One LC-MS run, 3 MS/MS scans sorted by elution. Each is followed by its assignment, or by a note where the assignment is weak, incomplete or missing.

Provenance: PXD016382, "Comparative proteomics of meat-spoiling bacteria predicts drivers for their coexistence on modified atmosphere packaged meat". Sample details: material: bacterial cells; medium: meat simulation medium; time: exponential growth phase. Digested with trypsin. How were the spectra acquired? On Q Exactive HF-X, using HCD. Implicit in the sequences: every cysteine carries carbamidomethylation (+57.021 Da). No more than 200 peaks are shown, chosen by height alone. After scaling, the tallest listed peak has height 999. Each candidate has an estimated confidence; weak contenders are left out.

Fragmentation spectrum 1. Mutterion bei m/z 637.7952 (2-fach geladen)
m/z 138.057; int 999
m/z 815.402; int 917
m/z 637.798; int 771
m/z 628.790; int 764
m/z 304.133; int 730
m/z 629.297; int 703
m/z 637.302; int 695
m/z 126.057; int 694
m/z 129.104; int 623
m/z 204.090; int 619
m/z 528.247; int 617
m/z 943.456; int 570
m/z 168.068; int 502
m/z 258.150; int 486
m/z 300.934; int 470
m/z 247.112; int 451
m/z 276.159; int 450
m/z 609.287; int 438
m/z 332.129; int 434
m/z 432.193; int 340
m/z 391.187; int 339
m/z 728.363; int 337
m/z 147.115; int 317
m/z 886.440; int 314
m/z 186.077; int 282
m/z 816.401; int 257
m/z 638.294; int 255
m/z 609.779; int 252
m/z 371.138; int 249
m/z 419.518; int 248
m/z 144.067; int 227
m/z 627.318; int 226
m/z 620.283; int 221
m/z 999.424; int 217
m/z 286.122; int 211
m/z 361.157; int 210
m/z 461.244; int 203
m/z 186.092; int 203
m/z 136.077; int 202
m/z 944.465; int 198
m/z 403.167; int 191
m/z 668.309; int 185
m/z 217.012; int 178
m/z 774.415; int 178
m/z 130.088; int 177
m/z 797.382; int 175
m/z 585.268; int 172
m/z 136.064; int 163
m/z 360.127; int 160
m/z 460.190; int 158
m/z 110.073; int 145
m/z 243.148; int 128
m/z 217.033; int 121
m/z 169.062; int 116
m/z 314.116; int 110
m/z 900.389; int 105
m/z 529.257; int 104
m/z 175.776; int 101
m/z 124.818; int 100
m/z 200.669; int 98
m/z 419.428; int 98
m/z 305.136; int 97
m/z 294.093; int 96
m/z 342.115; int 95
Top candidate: GQ(-17.03)YGASTVHDEK
Estimated confidence: 0.65
Annotation: 110.073 imm(H), 129.104 y1-18, 130.088 y1-17, 136.077 imm(Y), 147.115 y1, 169.062 b2, 258.150 y2-18, 276.159 y2, 304.133 a3, 305.136 a3 13C, 314.116 b3-18, 332.129 b3, 371.138 b4-18, 391.187 y3, 403.167 int Q(-17.03)YGA, 432.193 a5, 460.190 b5, 528.247 y4, 609.287 y11^2, 627.318 y5, 628.790 precursor-18^2, 629.297 precursor-18^2 13C, 637.798 precursor^2, 638.294 precursor^2 13C, 728.363 y6, 797.382 y7-18, 815.402 y7, 816.401 y7 13C, 886.440 y8, 943.456 y9, 944.465 y9 13C, 999.424 b10

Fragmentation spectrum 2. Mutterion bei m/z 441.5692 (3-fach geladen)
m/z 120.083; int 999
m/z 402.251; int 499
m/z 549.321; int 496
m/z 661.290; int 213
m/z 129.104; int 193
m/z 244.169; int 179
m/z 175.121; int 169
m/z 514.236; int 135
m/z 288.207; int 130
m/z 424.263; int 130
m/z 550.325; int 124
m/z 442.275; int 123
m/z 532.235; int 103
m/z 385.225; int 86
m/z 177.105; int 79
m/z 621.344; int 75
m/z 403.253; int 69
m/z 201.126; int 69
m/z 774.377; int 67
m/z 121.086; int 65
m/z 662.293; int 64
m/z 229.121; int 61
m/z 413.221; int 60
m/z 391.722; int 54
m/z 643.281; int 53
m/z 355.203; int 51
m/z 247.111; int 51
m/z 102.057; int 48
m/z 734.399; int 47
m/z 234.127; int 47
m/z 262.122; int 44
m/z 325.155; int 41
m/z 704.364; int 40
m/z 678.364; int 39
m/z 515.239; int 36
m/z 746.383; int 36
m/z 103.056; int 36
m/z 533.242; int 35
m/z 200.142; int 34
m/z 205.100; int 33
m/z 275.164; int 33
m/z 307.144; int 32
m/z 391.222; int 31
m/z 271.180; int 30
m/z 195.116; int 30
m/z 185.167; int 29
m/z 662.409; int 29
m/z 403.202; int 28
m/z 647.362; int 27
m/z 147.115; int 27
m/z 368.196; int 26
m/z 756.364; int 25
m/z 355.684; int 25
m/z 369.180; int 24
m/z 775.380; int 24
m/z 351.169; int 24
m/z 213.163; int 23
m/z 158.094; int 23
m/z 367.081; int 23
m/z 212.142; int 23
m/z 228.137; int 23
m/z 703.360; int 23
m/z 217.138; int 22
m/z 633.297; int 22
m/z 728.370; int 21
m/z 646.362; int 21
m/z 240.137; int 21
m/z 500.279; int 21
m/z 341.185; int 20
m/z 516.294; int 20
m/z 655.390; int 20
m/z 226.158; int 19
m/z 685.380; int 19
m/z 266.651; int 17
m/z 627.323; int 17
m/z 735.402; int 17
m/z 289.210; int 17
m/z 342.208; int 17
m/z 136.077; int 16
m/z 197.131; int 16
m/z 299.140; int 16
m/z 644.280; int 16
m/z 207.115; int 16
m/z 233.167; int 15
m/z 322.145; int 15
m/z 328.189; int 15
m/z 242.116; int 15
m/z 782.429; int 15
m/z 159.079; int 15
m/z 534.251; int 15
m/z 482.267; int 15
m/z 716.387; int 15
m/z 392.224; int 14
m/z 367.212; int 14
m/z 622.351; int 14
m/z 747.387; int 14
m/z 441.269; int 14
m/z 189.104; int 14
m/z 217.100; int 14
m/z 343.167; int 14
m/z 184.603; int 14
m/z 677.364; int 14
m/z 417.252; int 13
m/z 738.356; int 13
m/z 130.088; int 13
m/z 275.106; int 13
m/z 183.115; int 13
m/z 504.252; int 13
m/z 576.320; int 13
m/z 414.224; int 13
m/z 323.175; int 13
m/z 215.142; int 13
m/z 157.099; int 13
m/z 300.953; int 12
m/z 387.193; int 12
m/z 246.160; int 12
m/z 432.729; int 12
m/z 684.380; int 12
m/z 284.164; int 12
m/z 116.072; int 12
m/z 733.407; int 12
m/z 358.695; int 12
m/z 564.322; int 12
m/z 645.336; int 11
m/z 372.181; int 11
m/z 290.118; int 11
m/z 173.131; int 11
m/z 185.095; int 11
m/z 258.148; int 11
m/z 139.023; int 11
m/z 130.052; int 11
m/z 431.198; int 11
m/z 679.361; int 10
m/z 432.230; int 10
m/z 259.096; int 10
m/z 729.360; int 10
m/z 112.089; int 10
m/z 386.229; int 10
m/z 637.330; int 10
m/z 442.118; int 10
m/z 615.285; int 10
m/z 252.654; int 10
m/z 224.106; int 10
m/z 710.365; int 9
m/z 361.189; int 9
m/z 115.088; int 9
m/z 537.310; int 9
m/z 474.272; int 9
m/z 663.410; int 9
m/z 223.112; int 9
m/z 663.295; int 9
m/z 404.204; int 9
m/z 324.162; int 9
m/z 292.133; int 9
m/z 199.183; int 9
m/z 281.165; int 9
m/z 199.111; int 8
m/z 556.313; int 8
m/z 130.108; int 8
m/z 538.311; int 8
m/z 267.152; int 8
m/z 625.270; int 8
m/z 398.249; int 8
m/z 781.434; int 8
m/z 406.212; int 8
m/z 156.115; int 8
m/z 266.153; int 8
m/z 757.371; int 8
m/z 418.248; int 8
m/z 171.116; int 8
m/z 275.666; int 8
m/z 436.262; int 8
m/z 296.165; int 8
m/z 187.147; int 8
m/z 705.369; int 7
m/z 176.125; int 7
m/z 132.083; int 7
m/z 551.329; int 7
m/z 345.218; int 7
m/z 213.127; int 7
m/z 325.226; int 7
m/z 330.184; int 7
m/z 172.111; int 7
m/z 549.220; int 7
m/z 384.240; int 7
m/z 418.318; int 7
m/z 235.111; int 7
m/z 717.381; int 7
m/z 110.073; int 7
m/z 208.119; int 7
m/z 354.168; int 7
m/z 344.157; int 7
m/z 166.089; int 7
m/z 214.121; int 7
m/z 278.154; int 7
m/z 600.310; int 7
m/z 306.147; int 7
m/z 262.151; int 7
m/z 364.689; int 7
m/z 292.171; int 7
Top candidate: (-18.01)-EYKEELFNLR
Estimated confidence: 0.70
Annotation: 102.057 imm(E), 112.089 imm(R-17), 120.083 imm(F), 121.086 imm(F) 13C, 136.077 imm(Y), 158.094 y1-17, 175.121 y1, 176.125 y1 13C, 200.142 int NL-28, 228.137 int NL, 234.127 int FN-28, 240.137 int KE-18, 247.111 a2, 258.148 int KE, 259.096 int EE, 262.122 int FN, 266.651 y4-17^2, 267.152 y4-17^2 13C, 271.180 y2-17, 275.106 b2, 275.164 y4^2, 275.666 y4^2 13C, 288.207 y2, 289.210 y2 13C, 292.171 int YK, 322.145 b5-18^2, 354.168 int EEL-18, 369.180 int KEE-18, 372.181 int EEL, 384.240 y3-18, 385.225 y3-17, 386.229 y3-17 13C, 387.193 int KEE, 402.251 y3, 403.202 b3, 403.253 y3 13C, 404.204 b3 13C, 500.279 int KEEL, 504.252 int ELFN, 514.236 b4-18, 515.239 b4-18 13C, 549.321 y4, 550.325 y4 13C, 551.329 y4 13C2, 633.297 a5, 643.281 b5-18, 644.280 b5-18 13C, 661.290 b5, 662.293 b5 13C, 662.409 y5, 663.295 b5 13C2, 663.410 y5 13C, 746.383 a6, 747.387 a6 13C, 756.364 b6-18, 757.371 b6-18 13C, 774.377 b6, 775.380 b6 13C

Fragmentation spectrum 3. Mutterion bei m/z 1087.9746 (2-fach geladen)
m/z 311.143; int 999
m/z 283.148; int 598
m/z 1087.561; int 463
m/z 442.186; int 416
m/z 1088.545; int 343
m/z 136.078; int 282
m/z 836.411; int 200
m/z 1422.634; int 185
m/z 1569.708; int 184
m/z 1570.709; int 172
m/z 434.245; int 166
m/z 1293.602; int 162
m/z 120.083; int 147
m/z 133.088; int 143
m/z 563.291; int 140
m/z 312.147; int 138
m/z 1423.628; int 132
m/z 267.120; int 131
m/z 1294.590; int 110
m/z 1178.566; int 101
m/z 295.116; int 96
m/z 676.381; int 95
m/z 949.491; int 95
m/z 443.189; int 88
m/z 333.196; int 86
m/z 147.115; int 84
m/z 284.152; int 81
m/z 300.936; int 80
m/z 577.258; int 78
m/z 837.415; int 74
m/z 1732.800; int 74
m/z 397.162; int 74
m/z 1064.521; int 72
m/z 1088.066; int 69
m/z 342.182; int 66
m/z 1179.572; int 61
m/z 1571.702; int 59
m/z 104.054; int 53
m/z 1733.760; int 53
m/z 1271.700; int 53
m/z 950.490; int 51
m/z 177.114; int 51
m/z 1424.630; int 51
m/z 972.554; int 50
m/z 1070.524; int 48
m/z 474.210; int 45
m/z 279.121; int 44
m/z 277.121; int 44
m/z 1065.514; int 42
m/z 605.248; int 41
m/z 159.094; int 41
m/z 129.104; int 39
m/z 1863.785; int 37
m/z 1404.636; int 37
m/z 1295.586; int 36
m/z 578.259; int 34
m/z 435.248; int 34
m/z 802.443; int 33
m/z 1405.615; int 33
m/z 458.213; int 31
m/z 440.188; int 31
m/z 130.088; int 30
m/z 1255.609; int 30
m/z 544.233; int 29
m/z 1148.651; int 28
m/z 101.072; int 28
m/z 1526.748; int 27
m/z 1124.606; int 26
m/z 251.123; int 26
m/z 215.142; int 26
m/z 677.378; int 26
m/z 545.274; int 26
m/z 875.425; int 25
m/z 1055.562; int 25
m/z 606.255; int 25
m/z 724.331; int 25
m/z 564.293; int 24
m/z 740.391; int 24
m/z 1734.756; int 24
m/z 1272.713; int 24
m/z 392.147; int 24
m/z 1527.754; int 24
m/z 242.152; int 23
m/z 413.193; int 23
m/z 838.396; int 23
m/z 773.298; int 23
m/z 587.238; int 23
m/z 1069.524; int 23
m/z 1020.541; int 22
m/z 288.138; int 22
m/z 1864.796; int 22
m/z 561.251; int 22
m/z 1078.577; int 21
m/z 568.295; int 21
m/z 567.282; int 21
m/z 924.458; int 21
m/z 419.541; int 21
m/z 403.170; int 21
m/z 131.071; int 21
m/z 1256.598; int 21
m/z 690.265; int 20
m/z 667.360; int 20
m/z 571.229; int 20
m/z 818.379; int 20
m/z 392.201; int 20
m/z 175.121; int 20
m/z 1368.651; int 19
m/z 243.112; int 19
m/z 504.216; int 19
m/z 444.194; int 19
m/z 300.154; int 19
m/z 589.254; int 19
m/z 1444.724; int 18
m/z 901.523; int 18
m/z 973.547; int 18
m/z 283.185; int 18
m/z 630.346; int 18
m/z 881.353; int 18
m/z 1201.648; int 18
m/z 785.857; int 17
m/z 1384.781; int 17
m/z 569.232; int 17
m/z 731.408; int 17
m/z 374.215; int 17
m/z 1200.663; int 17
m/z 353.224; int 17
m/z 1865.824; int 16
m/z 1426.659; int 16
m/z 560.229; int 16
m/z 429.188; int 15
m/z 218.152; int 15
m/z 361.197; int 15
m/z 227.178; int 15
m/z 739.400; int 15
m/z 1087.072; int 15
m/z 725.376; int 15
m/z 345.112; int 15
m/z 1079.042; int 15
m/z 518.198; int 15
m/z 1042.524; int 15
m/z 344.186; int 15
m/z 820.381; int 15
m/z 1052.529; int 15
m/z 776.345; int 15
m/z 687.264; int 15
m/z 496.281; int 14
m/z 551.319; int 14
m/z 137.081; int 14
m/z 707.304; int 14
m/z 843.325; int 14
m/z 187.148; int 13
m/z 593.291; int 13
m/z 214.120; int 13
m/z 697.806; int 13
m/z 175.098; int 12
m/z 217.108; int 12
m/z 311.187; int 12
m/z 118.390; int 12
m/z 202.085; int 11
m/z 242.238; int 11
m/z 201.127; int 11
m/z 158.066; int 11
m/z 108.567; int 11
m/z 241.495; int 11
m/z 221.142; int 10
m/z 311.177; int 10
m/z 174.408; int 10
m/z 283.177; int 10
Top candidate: YFMYFEDNDICLETWK picked at isotope +1
Estimated confidence: 0.90
PTMs: only the fixed ones; Backbone bonds with an ion: 14 of 15; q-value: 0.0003
Annotation: 104.054 imm(M), 120.083 imm(F), 129.104 y1-18, 130.088 y1-17, 136.078 imm(Y), 137.081 imm(Y) 13C, 147.115 y1, 159.094 imm(W), 251.123 int FM-28, 267.120 int MY-28, 277.121 int FE, 279.121 int FM, 283.148 a2, 284.152 a2 13C, 288.138 int TW, 295.116 int MY, 311.143 b2, 312.147 b2 13C, 333.196 y2, 344.186 int LET, 392.147 int FED, 403.170 int CLE, 434.245 y3, 435.248 y3 13C, 440.188 int YFE, 442.186 b3, 443.189 b3 13C, 444.194 b3 13C2, 504.216 int CLET, 545.274 y4-18, 563.291 y4, 564.293 y4 13C, 571.229 int MYFE, 577.258 a4, 578.259 a4 13C, 587.238 b4-18, 589.254 int FMYF, 605.248 b4, 606.255 b4 13C, 676.381 y5, 677.378 y5 13C, 776.345 y12-18^2, 836.411 y6, 837.415 y6 13C, 881.353 b6, 949.491 y7, 950.490 y7 13C, 1064.521 y8, 1178.566 y9, 1179.572 y9 13C, 1293.602 y10, 1404.636 y11-18, 1405.615 y11-17, 1422.634 y11, 1423.628 y11 13C, 1424.630 y11 13C2, 1569.708 y12, 1570.709 y12 13C, 1571.702 y12 13C2